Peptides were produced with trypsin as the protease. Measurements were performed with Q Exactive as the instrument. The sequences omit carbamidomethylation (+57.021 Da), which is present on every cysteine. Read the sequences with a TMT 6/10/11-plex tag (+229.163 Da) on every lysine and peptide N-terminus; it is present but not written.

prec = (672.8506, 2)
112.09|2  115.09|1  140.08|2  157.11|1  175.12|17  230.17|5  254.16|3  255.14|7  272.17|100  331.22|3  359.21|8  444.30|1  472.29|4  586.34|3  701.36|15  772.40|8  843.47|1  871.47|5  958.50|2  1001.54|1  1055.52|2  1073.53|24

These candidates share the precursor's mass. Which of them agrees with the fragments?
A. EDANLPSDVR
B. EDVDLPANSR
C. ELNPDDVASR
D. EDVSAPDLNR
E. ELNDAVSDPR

ELNDAVSDPR, choice E. The counts of b and y ions that match are 4 for A, 4 for B, 4 for C, 4 for D and 10 for E.

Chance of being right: 99%
Peak identities: 272.17 = y2 | 1073.53 = b8 | 175.12 = y1 | 701.36 = b4 | 772.40 = b5 | 359.21 = b1 | 255.14 = y2-NH3 | 230.17 = whole tag | 871.47 = b6 | 472.29 = b2 | 254.16 = y2-H2O | 586.34 = b3 | 331.22 = a1 | 1055.52 = b8-H2O | 958.50 = b7 | 112.09 = R-NH3 immonium | 444.30 = a2 | 157.11 = y1-H2O | 843.47 = a6